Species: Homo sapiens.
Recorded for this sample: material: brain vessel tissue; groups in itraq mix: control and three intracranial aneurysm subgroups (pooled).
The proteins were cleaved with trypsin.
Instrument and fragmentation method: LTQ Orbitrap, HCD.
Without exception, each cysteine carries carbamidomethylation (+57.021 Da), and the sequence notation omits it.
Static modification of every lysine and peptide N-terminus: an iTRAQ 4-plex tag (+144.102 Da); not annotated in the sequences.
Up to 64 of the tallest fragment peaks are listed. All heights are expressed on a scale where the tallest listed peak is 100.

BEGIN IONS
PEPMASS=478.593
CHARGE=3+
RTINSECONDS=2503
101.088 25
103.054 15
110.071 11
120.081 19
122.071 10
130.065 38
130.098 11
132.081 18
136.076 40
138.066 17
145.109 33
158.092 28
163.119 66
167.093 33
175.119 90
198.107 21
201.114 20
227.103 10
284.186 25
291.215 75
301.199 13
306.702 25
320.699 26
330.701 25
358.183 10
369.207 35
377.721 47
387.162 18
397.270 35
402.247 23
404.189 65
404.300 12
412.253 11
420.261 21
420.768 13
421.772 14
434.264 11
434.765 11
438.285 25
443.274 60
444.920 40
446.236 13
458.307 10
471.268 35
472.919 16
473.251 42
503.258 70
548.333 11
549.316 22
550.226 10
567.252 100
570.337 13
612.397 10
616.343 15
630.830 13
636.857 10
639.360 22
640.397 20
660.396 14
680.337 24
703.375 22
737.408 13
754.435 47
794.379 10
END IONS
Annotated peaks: 175.119 is y1 +R, 404.189 is y3 +ND, 567.252 is y4 +Y, 680.337 is y5 +L, 794.379 is y6 +N, 640.397 is b4, 320.699 is b4++, 754.435 is b5 +N, 377.721 is b5++, 434.264 is b6++ +L, 158.092 is y1-NH3, 387.162 is y3-NH3, 550.226 is y4-NH3, 397.270 is b2-NH3, 737.408 is b5-NH3, 369.207 is b5-NH3++, 612.397 is a4, 472.919 is precursor-NH3+++, 136.076 is Y immonium, 145.109 is cleaved tag, 434.765 is b6++ iso1
Possible peptides:
1. RLPENLYNDR [confident, 99%]
Modified residues: only the fixed ones
Monoisotopic mass: 1432.7545 Da
Bonds covered: 5 of 9
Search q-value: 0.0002
Measured neutral mass: 1432.757 Da
Stretches of unproven order: R1-E4, N8-D9